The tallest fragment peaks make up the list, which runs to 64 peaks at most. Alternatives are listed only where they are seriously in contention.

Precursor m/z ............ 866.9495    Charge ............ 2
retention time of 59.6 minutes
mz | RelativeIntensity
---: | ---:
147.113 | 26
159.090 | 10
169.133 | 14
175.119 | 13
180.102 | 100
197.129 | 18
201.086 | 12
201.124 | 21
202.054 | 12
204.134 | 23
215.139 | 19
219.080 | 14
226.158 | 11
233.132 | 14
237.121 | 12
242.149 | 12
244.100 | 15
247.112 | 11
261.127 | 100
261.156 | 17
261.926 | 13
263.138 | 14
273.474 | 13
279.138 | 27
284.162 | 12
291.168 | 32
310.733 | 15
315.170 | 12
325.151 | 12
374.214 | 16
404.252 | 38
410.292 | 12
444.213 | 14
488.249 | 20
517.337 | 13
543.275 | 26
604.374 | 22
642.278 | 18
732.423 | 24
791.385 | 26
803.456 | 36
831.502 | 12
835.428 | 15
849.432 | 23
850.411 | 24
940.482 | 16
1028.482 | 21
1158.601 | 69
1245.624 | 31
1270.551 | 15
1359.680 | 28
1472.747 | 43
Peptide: IM[+15.9949]LNSPDDVQSIISGK
Confidence: very strong, 99%
Formula: C73H125N19O27S
Monoisotopic mass: 1731.8713 Da
Mass error: +7.6 ppm
Intensity explained: 48%
Cleavages seen: 12 of 15
Measured neutral mass: 1731.884 Da
Residues the ladder does not order: I1-M2, P6-D8
Peak identities: y1 at 147.11; y2 at 204.13; y3 at 291.17; y4 at 404.25; y5 at 517.34; y6 at 604.37; y7 at 732.42; y8 at 831.50; y11 at 1158.60; y12 at 1245.62; y13 at 1359.68; y14 at 1472.75; b2 at 261.13; b3 at 374.21; b4 at 488.25; b2-CH4SO at 197.13; a2 at 233.13; SI internal at 201.12; PDDVQS internal at 642.28

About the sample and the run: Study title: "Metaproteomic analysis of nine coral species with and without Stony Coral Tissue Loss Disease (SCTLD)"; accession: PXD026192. Sample details: organism: Diploria labyrinthiformis; material: coral nubbin (tissue with skeleton). The peptides result from digestion with trypsin. Run on Orbitrap Fusion Lumos.